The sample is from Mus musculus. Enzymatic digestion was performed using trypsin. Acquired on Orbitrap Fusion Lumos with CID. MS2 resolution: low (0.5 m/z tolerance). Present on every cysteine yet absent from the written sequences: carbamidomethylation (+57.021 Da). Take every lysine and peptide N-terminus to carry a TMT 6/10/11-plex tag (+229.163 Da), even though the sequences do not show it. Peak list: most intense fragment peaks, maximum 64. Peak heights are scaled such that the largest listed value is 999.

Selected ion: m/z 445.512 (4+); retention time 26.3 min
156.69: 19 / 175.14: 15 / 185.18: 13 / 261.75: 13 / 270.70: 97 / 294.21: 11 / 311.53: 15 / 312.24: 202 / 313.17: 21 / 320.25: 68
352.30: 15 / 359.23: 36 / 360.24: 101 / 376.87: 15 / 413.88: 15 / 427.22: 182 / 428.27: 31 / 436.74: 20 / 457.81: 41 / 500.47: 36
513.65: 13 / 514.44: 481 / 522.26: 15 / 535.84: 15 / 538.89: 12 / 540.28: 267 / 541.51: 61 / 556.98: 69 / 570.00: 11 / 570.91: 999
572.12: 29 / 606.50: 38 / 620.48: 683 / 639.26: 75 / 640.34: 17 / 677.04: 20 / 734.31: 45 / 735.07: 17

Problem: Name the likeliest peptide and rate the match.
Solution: SMVRPGGLLVIDHR, probability 0.99

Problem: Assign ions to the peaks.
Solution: 270.70 y4^2, 312.24 y2, 320.25 y5^2, 427.22 y3, 428.27 y3 isotope, 457.81 b7^2, 514.44 b8^2, 540.28 y4, 570.91 b9^2, 620.48 b10^2, 639.26 y5, 640.34 y5 isotope